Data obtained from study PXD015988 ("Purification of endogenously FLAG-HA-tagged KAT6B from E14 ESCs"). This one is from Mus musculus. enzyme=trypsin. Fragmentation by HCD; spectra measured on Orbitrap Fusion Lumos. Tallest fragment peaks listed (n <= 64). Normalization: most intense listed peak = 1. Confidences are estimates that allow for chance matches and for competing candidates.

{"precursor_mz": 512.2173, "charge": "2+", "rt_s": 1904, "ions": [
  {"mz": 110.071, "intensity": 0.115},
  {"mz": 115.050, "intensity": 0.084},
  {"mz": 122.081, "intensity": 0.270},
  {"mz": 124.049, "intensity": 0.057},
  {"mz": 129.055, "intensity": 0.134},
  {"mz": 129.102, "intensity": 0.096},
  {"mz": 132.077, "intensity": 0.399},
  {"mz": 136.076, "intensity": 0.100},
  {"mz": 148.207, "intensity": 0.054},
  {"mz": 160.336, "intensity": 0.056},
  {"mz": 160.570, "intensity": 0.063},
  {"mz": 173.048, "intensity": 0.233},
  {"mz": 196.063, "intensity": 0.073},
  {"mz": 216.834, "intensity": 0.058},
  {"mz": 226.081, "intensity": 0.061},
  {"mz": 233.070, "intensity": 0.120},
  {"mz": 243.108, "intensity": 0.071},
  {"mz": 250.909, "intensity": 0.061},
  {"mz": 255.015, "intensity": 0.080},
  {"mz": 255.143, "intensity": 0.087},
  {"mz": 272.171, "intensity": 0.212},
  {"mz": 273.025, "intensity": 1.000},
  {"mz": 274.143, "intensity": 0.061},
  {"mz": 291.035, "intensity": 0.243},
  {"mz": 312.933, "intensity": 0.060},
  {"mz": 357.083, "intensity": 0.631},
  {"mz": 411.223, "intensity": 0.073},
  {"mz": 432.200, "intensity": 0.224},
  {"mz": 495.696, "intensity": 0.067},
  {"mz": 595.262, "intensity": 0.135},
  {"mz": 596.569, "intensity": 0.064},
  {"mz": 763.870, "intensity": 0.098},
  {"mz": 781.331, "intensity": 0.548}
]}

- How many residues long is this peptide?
  Number of residues: 8.

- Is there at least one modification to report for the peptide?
  Yes. To report: carbamidomethylation on C6.

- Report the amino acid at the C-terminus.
  Arginine (R).

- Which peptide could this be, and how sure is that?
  {"NQGEYC(cam)PR": "confident, 99%"}

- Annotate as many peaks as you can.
  136.076	Imm-Y
226.081	b2-17
243.108	b2
255.143	y2-17
272.171	y2
432.200	y3
595.262	y4
781.331	y6

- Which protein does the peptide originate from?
  Probable helicase senataxin (Setx, A2AKX3), residues 1540 to 1547.